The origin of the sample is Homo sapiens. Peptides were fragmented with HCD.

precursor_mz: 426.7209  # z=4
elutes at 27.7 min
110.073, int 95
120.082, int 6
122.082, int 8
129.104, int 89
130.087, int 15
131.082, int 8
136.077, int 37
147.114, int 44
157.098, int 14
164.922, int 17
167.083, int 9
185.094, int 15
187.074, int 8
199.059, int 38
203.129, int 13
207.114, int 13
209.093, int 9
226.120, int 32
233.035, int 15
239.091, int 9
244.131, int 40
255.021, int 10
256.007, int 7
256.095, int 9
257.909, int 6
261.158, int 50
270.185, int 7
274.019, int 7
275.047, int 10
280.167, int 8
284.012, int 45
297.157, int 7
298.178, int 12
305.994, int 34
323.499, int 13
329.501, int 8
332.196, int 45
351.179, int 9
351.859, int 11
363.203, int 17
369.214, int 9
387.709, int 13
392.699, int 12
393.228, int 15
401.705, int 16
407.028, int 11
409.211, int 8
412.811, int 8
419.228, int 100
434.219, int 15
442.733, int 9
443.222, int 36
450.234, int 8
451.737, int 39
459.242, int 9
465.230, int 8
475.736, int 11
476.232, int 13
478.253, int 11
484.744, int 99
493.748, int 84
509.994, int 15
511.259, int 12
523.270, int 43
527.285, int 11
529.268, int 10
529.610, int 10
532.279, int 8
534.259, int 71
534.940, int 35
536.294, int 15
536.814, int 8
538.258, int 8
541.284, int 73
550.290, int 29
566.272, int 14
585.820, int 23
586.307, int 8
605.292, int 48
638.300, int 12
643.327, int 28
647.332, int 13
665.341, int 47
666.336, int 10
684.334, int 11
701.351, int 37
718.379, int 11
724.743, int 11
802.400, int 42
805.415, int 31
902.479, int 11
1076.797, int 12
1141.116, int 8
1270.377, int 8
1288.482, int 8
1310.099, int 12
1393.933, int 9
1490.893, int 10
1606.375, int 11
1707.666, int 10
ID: TGNHGVVHPSLADSANK [almost certain]
Mods: none
Formula: C71H114N24O25
Calculated mass: 1702.8387 Da
Precursor error: +9.3 ppm
Matched intensity: 64%
Organism: Homo sapiens
Order not shown by the fragments: G2-V6
Fragment matches: [(147.114, "y1"), (261.158, "y2"), (131.082, "y2^2+"), (332.196, "y3"), (419.228, "y4"), (534.259, "y5"), (605.292, "y6"), (718.379, "y7"), (805.415, "y8"), (451.737, "y9^2+"), (534.940, "y16^3+"), (566.272, "b6"), (665.341, "b7"), (802.400, "b8"), (401.705, "b8^2+"), (450.234, "b9^2+"), (493.748, "b10^2+"), (329.501, "b10^3+"), (550.290, "b11^2+"), (643.327, "b13^2+"), (129.104, "y1-H2O"), (130.087, "y1-NH3"), (244.131, "y2-NH3"), (701.351, "y7-NH3"), (351.179, "y7-NH3^2+"), (442.733, "y9-H2O^2+"), (443.222, "y9-NH3^2+"), (511.259, "y10-H2O^2+"), (256.095, "b3-NH3"), (647.332, "b7-H2O"), (392.699, "b8-H2O^2+"), (484.744, "b10-H2O^2+"), (541.284, "b11-H2O^2+"), (157.098, "internal GV"), (167.083, "internal PS-H2O"), (185.094, "internal PS"), (187.074, "internal AD"), (280.167, "internal PSL-H2O"), (298.178, "internal PSL"), (369.214, "internal PSLA"), (393.228, "internal HGVV"), (110.073, "Imm-H")]